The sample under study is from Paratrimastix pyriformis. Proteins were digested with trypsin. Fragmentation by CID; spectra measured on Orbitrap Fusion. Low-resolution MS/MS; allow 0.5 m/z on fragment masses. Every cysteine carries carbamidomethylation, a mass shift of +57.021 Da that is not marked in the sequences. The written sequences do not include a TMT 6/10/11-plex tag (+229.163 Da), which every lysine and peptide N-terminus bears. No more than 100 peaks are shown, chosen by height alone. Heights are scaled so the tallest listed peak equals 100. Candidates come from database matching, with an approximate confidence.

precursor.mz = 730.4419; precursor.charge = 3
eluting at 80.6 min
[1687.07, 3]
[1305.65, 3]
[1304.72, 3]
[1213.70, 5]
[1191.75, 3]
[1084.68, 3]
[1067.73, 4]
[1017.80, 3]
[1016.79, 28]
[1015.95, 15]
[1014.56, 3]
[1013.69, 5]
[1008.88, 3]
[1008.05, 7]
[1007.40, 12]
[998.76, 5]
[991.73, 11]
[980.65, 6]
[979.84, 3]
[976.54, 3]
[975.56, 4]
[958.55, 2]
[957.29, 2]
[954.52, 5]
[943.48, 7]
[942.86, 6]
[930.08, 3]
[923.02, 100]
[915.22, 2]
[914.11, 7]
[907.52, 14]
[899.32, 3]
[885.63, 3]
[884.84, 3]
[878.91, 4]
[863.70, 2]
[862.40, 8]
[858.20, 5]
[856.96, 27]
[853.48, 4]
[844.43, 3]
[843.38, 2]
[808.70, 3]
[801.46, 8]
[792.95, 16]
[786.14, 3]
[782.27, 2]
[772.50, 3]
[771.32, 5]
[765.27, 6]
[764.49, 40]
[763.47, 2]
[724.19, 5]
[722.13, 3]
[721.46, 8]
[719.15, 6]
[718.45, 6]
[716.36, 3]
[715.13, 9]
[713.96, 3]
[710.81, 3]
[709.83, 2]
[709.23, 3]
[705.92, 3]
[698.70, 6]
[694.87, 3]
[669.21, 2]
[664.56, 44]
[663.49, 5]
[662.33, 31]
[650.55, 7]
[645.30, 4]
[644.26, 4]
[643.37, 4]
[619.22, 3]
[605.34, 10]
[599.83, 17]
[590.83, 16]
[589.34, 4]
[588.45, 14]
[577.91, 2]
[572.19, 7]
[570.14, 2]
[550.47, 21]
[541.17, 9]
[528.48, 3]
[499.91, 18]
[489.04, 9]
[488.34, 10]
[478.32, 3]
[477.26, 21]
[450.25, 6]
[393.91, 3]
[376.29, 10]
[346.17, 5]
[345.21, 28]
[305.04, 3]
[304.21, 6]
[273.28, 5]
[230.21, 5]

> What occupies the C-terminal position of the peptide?
Lysine (K).

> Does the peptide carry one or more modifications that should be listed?
Modifications to report: none.

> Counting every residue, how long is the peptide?
15 residues long.

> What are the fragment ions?
376.29,y1 +K
477.26,y2 +T
605.34,y3 +Q
662.33,y4 +G
862.40,y6 +EA
450.25,b5++
998.76,b6 +V
499.91,b6++
550.47,b7++ +T
599.83,b8++ +V
664.56,b9++ +E
764.49,b11++ +EA
856.96,b13++ +GQ
907.52,b14++ +T
844.43,y6-H2O
980.65,b6-H2O
541.17,b7-H2O++
590.83,b8-H2O++
792.95,b12++ or y14-H2O++
478.32,y2 isotope
663.49,y4 isotope

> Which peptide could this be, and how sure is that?
1) KAGAIVTVEEAGQTK [very high]

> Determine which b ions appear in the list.
b5, b6, b7, b8, b9, b11, b13 and b14.